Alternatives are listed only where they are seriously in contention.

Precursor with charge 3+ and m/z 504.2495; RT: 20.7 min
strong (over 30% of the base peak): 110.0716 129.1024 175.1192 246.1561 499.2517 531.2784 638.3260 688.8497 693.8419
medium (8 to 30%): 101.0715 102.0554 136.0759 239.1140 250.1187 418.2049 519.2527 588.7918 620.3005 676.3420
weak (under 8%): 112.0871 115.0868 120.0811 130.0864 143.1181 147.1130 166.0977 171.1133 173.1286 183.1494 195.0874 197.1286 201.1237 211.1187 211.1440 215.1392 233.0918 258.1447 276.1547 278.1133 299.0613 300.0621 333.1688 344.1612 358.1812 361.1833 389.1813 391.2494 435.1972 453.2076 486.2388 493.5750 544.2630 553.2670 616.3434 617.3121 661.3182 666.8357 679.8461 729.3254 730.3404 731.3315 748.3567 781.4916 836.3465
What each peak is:
y1 175.1192
y2 246.1561
y3 361.1833
y4 418.2049
y5 519.2527
y6 620.3005
y7 748.3567
y10(2+) 553.2670
y11(2+) 617.3121
b2 278.1133
b5 616.3434
y7-NH3 731.3315
y10-H2O(2+) 544.2630
b3-NH3 389.1813
b4-NH3 486.2388
a2 250.1187
int(PIM[Oxidation]) 358.1812
imm. Q 101.0715
imm. R-NH3 112.0871
imm. Y 136.0759
Interpretation: NYKPIM[Oxidation]QTTGN[Deamidated]AR [very strong]
Formula: C63H103N19O22S
Monoisotopic mass: 1509.7246 Da
Error: +1.4 ppm
Backbone bonds with an ion: 10 of 12
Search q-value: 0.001
Taxon: Mus musculus
Neutral mass: 1509.727 Da
Order not shown by the fragments: N1-Y2, P4-I5

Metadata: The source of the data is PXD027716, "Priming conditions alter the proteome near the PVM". The sample was obtained from Mus musculus. Sample details: strain: T. gondii ME49 expressing GFP and luciferase; material: bone marrow-derived dendritic cells; treatment: Toxoplasma gondii infection; time: 2 h post-infection. The protease used was trypsin. These are HCD spectra acquired on Q Exactive HF.